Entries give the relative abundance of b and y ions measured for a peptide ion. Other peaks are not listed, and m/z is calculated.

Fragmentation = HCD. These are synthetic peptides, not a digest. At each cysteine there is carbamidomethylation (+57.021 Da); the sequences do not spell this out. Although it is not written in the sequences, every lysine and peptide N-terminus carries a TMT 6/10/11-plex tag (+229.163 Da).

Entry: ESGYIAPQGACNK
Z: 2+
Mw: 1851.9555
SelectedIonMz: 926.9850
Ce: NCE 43
mass: [359.213, 376.276, 446.245, 490.319, 502.263, 503.266, 650.349, 666.330, 721.386, 778.408, 779.414, 850.451, 906.466, 1003.519, 1074.556]
intensity: [490, 210, 370, 110, 60, 999, 120, 869, 30, 150, 260, 90, 30, 50, 30]
annotation: ["b1", "y1", "b2", "y2", "y7++", "b3", "y3", "b4", "y4", "y5", "b5", "b6", "y6", "y7", "y8"]

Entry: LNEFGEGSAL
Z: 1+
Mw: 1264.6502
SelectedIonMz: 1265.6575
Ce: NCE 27
mass: [343.254, 457.297, 533.257, 586.340, 680.325, 733.408, 790.430, 809.368, 919.472, 923.411, 976.494, 1063.526, 1134.563]
intensity: [270, 280, 30, 699, 70, 789, 280, 30, 999, 90, 360, 659, 769]
annotation: ["b1", "b2", "y6", "b3", "y7", "b4", "b5", "y8", "b6", "y9", "b7", "b8", "b9"]

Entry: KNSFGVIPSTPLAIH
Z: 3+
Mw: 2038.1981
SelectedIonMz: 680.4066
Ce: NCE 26
mass: [156.077, 269.161, 340.198, 394.755, 418.237, 468.289, 496.800, 524.313, 546.334, 550.335, 602.876, 651.403, 694.919, 745.443, 835.467, 850.511, 886.030, 942.572, 948.551, 1091.661, 1204.745, 1489.878]
intensity: [999, 230, 80, 20, 40, 50, 50, 30, 210, 80, 619, 30, 60, 300, 110, 90, 200, 110, 10, 30, 90, 10]
annotation: ["y1", "y2", "y3", "b3++", "y8++", "b4++", "b5++", "y10++", "b6++", "y5", "b7++", "b8++", "b9++", "b10++", "y8", "b12++", "b13++", "b14++", "y9", "b6", "b7", "b10"]

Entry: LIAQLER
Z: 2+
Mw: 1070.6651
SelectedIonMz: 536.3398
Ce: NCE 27
mass: [175.119, 304.162, 343.254, 417.246, 456.338, 545.304, 616.341, 655.434, 729.425, 768.518, 897.561]
intensity: [999, 40, 290, 20, 130, 30, 110, 200, 200, 130, 330]
annotation: ["y1", "y2", "b1", "y3", "b2", "y4", "y5", "b4", "y6", "b5", "b6"]